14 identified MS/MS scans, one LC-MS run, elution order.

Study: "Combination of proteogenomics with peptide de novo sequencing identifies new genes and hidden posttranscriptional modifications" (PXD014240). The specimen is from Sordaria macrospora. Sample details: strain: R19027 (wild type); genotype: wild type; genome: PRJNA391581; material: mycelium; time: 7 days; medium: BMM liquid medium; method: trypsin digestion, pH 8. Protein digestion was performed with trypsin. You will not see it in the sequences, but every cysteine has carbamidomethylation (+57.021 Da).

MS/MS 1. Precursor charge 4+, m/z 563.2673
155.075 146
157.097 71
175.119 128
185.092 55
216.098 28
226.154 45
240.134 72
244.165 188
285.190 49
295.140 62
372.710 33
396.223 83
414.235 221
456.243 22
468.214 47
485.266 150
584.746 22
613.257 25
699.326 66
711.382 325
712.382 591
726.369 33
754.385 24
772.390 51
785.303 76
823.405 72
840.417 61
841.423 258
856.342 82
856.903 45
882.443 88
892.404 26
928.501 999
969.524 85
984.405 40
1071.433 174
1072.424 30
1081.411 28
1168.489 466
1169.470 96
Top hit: GPPSQAGDEDRPDPSPTNTRR [highly likely]
Error: -0.9 ppm
Residues whose order the peaks leave open: G1-P2, P3-Q5, G7-D13, P14-S15, P16-R20
Assignments:
* 175.119 = y(1)
* 372.710 = y(6)^2
* 456.243 = y(8)-17^2
* 699.326 = y(19)^3
* 856.903 = y(15)^2
* 892.404 = y(16)^2
* 928.501 = y(8)

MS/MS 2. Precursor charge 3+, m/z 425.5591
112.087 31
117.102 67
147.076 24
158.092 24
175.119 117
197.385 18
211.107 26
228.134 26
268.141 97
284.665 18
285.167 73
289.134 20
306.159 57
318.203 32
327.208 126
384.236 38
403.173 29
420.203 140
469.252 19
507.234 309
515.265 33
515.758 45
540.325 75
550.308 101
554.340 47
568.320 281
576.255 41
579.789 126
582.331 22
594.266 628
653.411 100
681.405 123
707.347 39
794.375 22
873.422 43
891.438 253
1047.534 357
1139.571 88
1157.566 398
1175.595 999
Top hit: VQRPSLSSNMR [almost certain]
Error: -0.5 ppm
Residues whose order the peaks leave open: none
Assignments:
* 112.087 = immonium R-17
* 158.092 = y(1)-17
* 175.119 = y(1)
* 211.107 = b(2)-17
* 228.134 = b(2)
* 284.665 = b(5)^2
* 285.167 = internal QR
* 289.134 = y(2)-17
* 306.159 = y(2)
* 384.236 = b(3)
* 403.173 = y(3)-17
* 420.203 = y(3)
* 469.252 = internal QRPS
* 507.234 = y(4)
* 515.265 = y(9)-18^2
* 515.758 = y(9)-17^2
* 540.325 = a(5)
* 550.308 = b(5)-18
* 568.320 = b(5)
* 576.255 = y(5)-18
* 579.789 = y(10)-17^2
* 594.266 = y(5)
* 653.411 = a(6)
* 681.405 = b(6)
* 707.347 = y(6)
* 794.375 = y(7)
* 873.422 = y(8)-18
* 891.438 = y(8)
* 1047.534 = y(9)
* 1175.595 = y(10)

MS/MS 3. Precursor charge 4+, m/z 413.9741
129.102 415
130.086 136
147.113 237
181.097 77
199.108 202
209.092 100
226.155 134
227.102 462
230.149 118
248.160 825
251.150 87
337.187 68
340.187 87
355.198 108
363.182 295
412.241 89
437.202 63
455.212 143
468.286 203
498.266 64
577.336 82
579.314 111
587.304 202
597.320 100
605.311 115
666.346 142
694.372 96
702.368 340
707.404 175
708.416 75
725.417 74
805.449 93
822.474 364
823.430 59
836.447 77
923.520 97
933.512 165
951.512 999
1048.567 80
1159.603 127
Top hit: KPEIKEPEPELDTK [almost certain]
Error: +0.3 ppm
Residues whose order the peaks leave open: K1-P2, K5-E6, E10-L11
Assignments:
* 129.102 = y(1)-18
* 130.086 = y(1)-17
* 147.113 = y(1)
* 199.108 = internal PE-28
* 209.092 = internal PE-18
* 226.155 = b(2)
* 227.102 = internal PE
* 230.149 = y(2)-18
* 248.160 = y(2)
* 337.187 = b(3)-18
* 340.187 = internal PEI
* 355.198 = b(3)
* 363.182 = y(3)
* 455.212 = internal PELD
* 468.286 = b(4)
* 587.304 = y(5)-18
* 597.320 = internal PEIKE
* 605.311 = y(5)
* 694.372 = internal PEIKEP
* 702.368 = y(6)
* 707.404 = b(6)-18
* 725.417 = b(6)
* 805.449 = b(7)-17
* 822.474 = b(7)
* 923.520 = a(8)
* 933.512 = b(8)-18
* 951.512 = b(8)
* 1048.567 = b(9)
* 1159.603 = b(10)-18

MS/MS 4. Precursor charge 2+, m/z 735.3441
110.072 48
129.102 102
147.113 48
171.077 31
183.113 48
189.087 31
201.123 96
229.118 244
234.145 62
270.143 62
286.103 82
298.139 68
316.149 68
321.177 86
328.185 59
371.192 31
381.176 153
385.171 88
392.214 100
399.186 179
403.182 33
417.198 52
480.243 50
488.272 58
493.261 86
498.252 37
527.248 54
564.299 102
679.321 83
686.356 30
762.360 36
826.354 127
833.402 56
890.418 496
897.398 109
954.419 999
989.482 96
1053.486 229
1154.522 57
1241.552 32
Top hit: LDSTVGAM(+15.99)DATASSK [almost certain]
Error: +1.4 ppm
Residues whose order the peaks leave open: L1-D2
Assignments:
* 129.102 = y(1)-18
* 147.113 = y(1)
* 171.077 = internal ST-18
* 189.087 = internal ST
* 201.123 = a(2)
* 229.118 = b(2)
* 234.145 = y(2)
* 298.139 = b(3)-18
* 316.149 = b(3)
* 321.177 = y(3)
* 392.214 = y(4)
* 399.186 = b(4)-18
* 403.182 = internal DSTV
* 417.198 = b(4)
* 493.261 = y(5)
* 498.252 = b(5)-18
* 527.248 = y(11)^2
* 564.299 = y(6)
* 679.321 = y(7)
* 762.360 = y(8)-64
* 826.354 = y(8)
* 833.402 = y(9)-64
* 890.418 = y(10)-64
* 897.398 = y(9)
* 954.419 = y(10)
* 989.482 = y(11)-64
* 1053.486 = y(11)

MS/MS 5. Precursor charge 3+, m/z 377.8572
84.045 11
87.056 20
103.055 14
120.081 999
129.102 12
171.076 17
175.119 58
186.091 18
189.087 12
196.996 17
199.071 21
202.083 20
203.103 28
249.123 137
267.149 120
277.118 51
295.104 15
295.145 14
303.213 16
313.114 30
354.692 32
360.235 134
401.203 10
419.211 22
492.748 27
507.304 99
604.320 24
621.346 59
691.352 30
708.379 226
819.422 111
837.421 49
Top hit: FFESNFGKR [almost certain]
Error: -1.0 ppm
Residues whose order the peaks leave open: none
Assignments:
* 84.045 = immonium E-18
* 87.056 = immonium N
* 120.081 = immonium F
* 175.119 = y(1)
* 202.083 = internal SN
* 249.123 = internal FE-28
* 267.149 = a(2)
* 277.118 = internal FE
* 295.145 = b(2)
* 303.213 = y(2)
* 354.692 = y(6)^2
* 360.235 = y(3)
* 419.211 = y(7)^2
* 492.748 = y(8)^2
* 507.304 = y(4)
* 604.320 = y(5)-17
* 621.346 = y(5)
* 691.352 = y(6)-17
* 708.379 = y(6)
* 837.421 = y(7)

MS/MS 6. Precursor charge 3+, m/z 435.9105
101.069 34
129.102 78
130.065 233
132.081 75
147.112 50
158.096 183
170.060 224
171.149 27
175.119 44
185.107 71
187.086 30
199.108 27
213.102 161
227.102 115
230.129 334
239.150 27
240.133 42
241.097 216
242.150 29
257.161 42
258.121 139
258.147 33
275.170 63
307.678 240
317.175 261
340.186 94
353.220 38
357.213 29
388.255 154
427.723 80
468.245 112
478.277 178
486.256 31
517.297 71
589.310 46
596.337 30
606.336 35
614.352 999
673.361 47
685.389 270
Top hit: EKLVETQGFVR [highly likely]
Error: +0.6 ppm
Residues whose order the peaks leave open: E1-K2, L3-T6, G8-V10
Assignments:
* 175.119 = y(1)
* 240.133 = b(2)-18
* 257.161 = y(2)-17
* 258.147 = b(2)
* 353.220 = b(3)-18
* 478.277 = y(4)
* 589.310 = y(5)-17
* 606.336 = y(5)

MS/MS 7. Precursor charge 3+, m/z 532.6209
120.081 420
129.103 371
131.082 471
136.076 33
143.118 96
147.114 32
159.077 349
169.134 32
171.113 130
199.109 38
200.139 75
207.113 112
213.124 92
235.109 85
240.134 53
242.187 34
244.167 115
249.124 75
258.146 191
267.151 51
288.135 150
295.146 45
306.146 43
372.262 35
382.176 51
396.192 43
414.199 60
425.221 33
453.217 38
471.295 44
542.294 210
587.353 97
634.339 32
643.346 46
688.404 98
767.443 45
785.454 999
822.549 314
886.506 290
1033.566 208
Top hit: SAVASFFTPTSQKPK [almost certain]
Error: +3.4 ppm
Residues whose order the peaks leave open: S1-A2, S5-F6, S11-Q12
Assignments:
* 120.081 = immonium F
* 129.103 = y(1)-18
* 131.082 = a(2)
* 143.118 = internal AV-28
* 147.114 = y(1)
* 159.077 = b(2)
* 171.113 = internal AV
* 199.109 = internal TP
* 207.113 = internal SF-28
* 235.109 = internal SF
* 240.134 = b(3)-18
* 244.167 = y(2)
* 249.124 = internal FT
* 258.146 = b(3)
* 267.151 = internal FF-28
* 288.135 = internal ASF-18
* 295.146 = internal FF
* 306.146 = internal ASF
* 372.262 = y(3)
* 382.176 = internal SFF
* 396.192 = internal FFT
* 414.199 = internal PTSQ
* 453.217 = internal ASFF
* 542.294 = internal PTSQK
* 587.353 = y(5)
* 634.339 = y(11)^2
* 688.404 = y(6)
* 767.443 = y(7)-18
* 785.454 = y(7)
* 886.506 = y(8)
* 1033.566 = y(9)

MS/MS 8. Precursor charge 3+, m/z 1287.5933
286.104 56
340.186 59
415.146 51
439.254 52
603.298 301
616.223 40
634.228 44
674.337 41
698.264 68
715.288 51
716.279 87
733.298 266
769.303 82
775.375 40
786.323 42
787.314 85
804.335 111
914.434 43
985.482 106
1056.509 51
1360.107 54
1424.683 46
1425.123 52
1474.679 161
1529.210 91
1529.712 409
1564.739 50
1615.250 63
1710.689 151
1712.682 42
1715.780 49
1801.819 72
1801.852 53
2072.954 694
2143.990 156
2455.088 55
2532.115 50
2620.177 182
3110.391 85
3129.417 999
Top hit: DSTESNVAPIEVSTSAEAPSSPETPSKEEETAPEETK [highly likely]
Error: +2.2 ppm
Residues whose order the peaks leave open: D1-N6, P9-S13, T14-E17, P19-S21, P22-T24, P25-E30, P33-K37
Assignments:
* 286.104 = b(3)-18
* 340.186 = internal PIE
* 415.146 = b(4)-18
* 439.254 = internal PIEV
* 603.298 = y(5)
* 616.223 = b(6)-18
* 634.228 = b(6)
* 674.337 = y(6)
* 715.288 = b(7)-18
* 716.279 = b(7)-17
* 733.298 = b(7)
* 775.375 = y(7)
* 786.323 = b(8)-18
* 787.314 = b(8)-17
* 804.335 = b(8)
* 1474.679 = y(13)
* 1529.210 = y(29)^2
* 1564.739 = y(30)^2
* 1801.819 = y(16)
* 2072.954 = y(19)
* 2143.990 = y(20)
* 2532.115 = y(24)
* 3110.391 = y(30)-18

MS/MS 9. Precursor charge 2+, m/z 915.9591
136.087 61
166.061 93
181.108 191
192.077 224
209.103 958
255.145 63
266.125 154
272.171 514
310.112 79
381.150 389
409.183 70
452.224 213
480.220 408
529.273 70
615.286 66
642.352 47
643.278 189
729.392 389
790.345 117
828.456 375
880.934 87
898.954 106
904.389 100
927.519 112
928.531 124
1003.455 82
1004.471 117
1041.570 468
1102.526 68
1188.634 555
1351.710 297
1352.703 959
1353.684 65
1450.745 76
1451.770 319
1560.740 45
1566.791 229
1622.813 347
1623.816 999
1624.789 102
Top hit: AHGDVYFNVVSLQEPR [almost certain]
Error: -1.3 ppm
Residues whose order the peaks leave open: A1-H2, Q13-E14, P15-R16
Assignments:
* 181.108 = a(2)
* 209.103 = b(2)
* 255.145 = y(2)-17
* 266.125 = b(3)
* 272.171 = y(2)
* 310.112 = internal HGD
* 381.150 = b(4)
* 409.183 = internal HGDV
* 452.224 = a(5)
* 480.220 = b(5)
* 529.273 = y(4)
* 615.286 = a(6)
* 642.352 = y(5)
* 643.278 = b(6)
* 729.392 = y(6)
* 790.345 = b(7)
* 828.456 = y(7)
* 904.389 = b(8)
* 927.519 = y(8)
* 1003.455 = b(9)
* 1041.570 = y(9)
* 1102.526 = b(10)
* 1188.634 = y(10)
* 1351.710 = y(11)
* 1450.745 = y(12)
* 1622.813 = y(14)

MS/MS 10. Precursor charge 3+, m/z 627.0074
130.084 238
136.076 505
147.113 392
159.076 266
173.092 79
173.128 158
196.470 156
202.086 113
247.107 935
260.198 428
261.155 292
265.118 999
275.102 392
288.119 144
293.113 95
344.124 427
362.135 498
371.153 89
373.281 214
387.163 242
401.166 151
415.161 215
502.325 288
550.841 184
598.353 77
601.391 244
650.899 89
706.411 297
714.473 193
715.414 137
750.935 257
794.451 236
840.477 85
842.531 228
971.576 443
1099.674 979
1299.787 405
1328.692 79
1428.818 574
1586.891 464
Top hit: EYSAETVKEQLVEIIK [almost certain]
Error: +0.9 ppm
Residues whose order the peaks leave open: E1-Y2, S3-A4, T6-V7
Assignments:
* 130.084 = y(1)-17
* 136.076 = immonium Y
* 147.113 = y(1)
* 159.076 = internal SA
* 260.198 = y(2)
* 265.118 = a(2)
* 275.102 = b(2)-18
* 288.119 = internal SAE
* 293.113 = b(2)
* 362.135 = b(3)-18
* 373.281 = y(3)
* 502.325 = y(4)
* 601.391 = y(5)
* 706.411 = y(12)-17^2
* 714.473 = y(6)
* 842.531 = y(7)
* 971.576 = y(8)
* 1099.674 = y(9)
* 1299.787 = y(11)
* 1428.818 = y(12)
* 1586.891 = y(14)

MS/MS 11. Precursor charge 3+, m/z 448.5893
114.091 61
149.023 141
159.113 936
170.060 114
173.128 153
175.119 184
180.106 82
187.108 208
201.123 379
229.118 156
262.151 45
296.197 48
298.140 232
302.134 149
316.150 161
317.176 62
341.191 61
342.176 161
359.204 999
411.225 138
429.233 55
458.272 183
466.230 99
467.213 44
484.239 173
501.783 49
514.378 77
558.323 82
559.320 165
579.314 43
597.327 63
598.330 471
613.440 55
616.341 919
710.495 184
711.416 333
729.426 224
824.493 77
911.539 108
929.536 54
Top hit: SVDLSLLGTVPSR [almost certain]
Error: +0.3 ppm
Residues whose order the peaks leave open: S1-V2, S5-L6
Assignments:
* 159.113 = a(2)
* 173.128 = internal LS-28
* 175.119 = y(1)
* 180.106 = y(3)^2
* 187.108 = b(2)
* 201.123 = internal LS
* 229.118 = internal DL
* 262.151 = y(2)
* 298.140 = internal DLS-18
* 302.134 = b(3)
* 316.150 = internal DLS
* 341.191 = y(3)-18
* 342.176 = y(3)-17
* 359.204 = y(3)
* 429.233 = internal DLSL
* 458.272 = y(4)
* 484.239 = b(5)-18
* 559.320 = y(5)
* 597.327 = b(6)-18
* 598.330 = y(6)-18
* 616.341 = y(6)
* 711.416 = y(7)-18
* 729.426 = y(7)
* 824.493 = y(8)-18
* 911.539 = y(9)-18
* 929.536 = y(9)

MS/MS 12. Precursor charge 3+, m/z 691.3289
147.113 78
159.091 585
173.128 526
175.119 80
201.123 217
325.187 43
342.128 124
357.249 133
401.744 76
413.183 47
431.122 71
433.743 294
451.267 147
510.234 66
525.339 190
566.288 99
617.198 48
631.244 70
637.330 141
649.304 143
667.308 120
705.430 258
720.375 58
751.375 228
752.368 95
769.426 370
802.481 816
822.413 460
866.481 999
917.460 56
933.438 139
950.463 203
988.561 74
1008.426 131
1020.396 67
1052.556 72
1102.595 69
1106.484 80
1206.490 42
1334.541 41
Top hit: TVEDGM(+15.99)WANWPPM(+15.99)PAPIK [highly likely]
Error: +5.1 ppm
Residues whose order the peaks leave open: T1-V2, E3-N9, P12-M13, P14-A15, P16-I17
Assignments:
* 147.113 = y(1)
* 159.091 = immonium W
* 173.128 = a(2)
* 201.123 = b(2)
* 357.249 = y(3)
* 401.744 = y(8)-64^2
* 413.183 = internal PM(+15.99)PA
* 433.743 = y(8)^2
* 510.234 = internal PPM(+15.99)PA
* 525.339 = y(5)
* 631.244 = b(6)-18
* 705.430 = y(7)-64
* 769.426 = y(7)
* 802.481 = y(8)-64
* 866.481 = y(8)
* 988.561 = y(9)-64
* 1052.556 = y(9)
* 1102.595 = y(10)-64
* 1206.490 = b(10)
Probably mixed in: FTVM(+15.99)ATPEDLQANADYIR, charge 3, m/z 691.00; its peaks: y(1) 175.119, y(3) 451.267, y(5) 637.330, b(6) 667.308, y(6) 751.375, y(7) 822.413, y(8) 950.463, b(9) 1008.426

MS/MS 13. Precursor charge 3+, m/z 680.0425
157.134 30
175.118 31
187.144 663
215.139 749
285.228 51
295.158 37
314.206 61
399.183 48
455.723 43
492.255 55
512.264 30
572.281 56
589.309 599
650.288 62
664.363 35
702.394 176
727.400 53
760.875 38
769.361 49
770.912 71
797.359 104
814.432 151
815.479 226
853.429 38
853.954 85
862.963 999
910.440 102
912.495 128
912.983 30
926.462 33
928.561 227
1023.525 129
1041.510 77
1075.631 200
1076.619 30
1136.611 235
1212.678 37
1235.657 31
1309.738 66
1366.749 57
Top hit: TLVPSSSGPHFIILPPGYR [almost certain]
Error: +0.5 ppm
Residues whose order the peaks leave open: T1-L2, P16-Y18
Assignments:
* 175.118 = y(1)
* 187.144 = a(2)
* 215.139 = b(2)
* 295.158 = y(5)^2
* 314.206 = b(3)
* 492.255 = y(4)
* 572.281 = y(5)-17
* 589.309 = y(5)
* 702.394 = y(6)
* 727.400 = y(13)^2
* 770.912 = y(14)^2
* 814.432 = y(15)^2
* 815.479 = y(7)
* 853.954 = y(16)-18^2
* 862.963 = y(16)^2
* 912.495 = y(17)^2
* 928.561 = y(8)
* 1075.631 = y(9)
* 1212.678 = y(10)
* 1309.738 = y(11)
* 1366.749 = y(12)

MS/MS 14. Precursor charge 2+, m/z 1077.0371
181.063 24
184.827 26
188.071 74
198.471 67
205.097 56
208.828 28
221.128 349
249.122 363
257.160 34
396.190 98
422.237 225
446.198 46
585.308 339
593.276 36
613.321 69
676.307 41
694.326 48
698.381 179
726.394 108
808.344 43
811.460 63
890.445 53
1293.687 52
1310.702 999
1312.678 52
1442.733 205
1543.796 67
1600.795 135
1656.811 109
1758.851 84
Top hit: TFFTGGTMPSSDLLLYFQK [highly likely]
Error: +2.1 ppm
Residues whose order the peaks leave open: T1-F2, G5-M8, P9-L13, F17-K19
Assignments:
* 221.128 = a(2)
* 249.122 = b(2)
* 257.160 = y(2)-18
* 396.190 = b(3)
* 422.237 = y(3)
* 585.308 = y(4)
* 593.276 = b(6)-18
* 694.326 = b(7)-18
* 698.381 = y(5)
* 811.460 = y(6)
* 1293.687 = y(11)-17
* 1310.702 = y(11)
* 1656.811 = y(15)